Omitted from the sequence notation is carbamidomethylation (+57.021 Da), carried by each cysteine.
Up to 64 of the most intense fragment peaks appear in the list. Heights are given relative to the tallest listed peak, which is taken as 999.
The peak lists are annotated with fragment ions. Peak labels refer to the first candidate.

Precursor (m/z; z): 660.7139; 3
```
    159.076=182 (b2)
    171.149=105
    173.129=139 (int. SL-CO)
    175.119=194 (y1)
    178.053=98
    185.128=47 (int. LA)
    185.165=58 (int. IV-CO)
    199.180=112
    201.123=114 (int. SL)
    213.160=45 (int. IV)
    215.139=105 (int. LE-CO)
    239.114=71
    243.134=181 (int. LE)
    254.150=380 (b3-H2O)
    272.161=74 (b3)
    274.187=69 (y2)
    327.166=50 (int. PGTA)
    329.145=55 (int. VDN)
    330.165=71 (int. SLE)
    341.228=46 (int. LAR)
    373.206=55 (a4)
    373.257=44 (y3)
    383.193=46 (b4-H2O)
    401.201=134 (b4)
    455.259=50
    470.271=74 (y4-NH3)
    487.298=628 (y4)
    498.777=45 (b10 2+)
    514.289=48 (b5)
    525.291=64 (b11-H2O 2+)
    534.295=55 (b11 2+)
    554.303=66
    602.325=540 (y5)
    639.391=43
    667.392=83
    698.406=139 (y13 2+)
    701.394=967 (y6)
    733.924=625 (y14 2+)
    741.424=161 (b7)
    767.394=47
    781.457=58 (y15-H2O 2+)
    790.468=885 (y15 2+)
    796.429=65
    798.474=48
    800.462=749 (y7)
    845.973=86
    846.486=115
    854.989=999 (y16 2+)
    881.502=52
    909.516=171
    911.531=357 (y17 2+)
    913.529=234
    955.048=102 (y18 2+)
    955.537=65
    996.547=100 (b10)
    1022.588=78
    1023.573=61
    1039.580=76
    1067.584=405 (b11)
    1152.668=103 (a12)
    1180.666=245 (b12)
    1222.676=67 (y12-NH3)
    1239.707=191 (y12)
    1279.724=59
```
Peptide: ASLELARPGTAIVVDNVVR
Posterior probability: 0.99
Could also be: none close
Mods: none | Molecular formula: C86H150N26O27 | Explained intensity: 84% | Backbone bonds with an ion: 16 of 18 | From protein: O-methyltransferase family protein (RAM_09260, A0A9R0NTJ5) | Position in protein: 148-166 | Organism: Amycolatopsis mediterranei | Neutral mass: 1979.120 Da | Order not fixed by the main ion series: P8-T10

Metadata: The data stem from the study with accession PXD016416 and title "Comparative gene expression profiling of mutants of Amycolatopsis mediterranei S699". Sample species: Amycolatopsis mediterranei S699. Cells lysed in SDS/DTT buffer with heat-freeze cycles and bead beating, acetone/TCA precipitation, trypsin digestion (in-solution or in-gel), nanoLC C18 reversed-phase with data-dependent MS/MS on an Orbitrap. The sample: material: cells. Digest: trypsin. The experiment used Q Exactive as its mass spectrometer.